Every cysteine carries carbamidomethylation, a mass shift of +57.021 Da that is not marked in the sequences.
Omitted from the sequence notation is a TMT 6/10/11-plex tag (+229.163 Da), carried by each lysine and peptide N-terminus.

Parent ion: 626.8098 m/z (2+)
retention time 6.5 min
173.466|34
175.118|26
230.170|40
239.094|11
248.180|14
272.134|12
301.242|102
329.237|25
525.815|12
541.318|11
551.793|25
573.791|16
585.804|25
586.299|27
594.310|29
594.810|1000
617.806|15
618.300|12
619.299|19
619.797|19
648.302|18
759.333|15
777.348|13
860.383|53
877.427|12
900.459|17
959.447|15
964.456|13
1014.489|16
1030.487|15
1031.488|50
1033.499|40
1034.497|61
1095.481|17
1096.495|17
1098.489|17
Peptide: VM(+15.99)ENSASNR
Probability: 90%
PTMs: oxidation on M2
Intensity explained: 74%
Bond coverage: 6 of 8
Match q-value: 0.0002
Protein: Putative GTPase-activating protein (CTHT_0014700, G0S1T0)
Location: 654-662
Observed mass: 1251.605 Da
Fragment assignments:
173.466|34 n/a
175.118|26 y1+
230.170|40 whole tag
239.094|11 n/a
248.180|14 n/a
272.134|12 y2-NH3+
301.242|102 a1+
329.237|25 b1+
525.815|12 n/a
541.318|11 b3-CH4SO+
551.793|25 n/a
573.791|16 n/a
585.804|25 n/a
586.299|27 n/a
594.310|29 n/a
594.810|1000 precursor-CH4SO++
617.806|15 precursor-H2O++
618.300|12 precursor-NH3++
619.299|19 n/a
619.797|19 n/a
648.302|18 y6+
759.333|15 y7-H2O+
777.348|13 y7+
860.383|53 y8-CH4SO+
877.427|12 b6+
900.459|17 b7-CH4SO+
959.447|15 n/a
964.456|13 b7+
1014.489|16 n/a
1030.487|15 n/a
1031.488|50 n/a
1033.499|40 n/a
1034.497|61 n/a
1095.481|17 n/a
1096.495|17 n/a
1098.489|17 n/a

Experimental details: The specimen is from Thermochaetoides thermophila. Sample details: strain: CGMCC 3.17990; material: mycelium; medium: CCM medium; time: 3 days growth; temperature: 30, 50 and 55 °C mixed in one TMT set; fraction: 14. For digestion, trypsin was used. Data were collected with HCD fragmentation on Q Exactive Plus.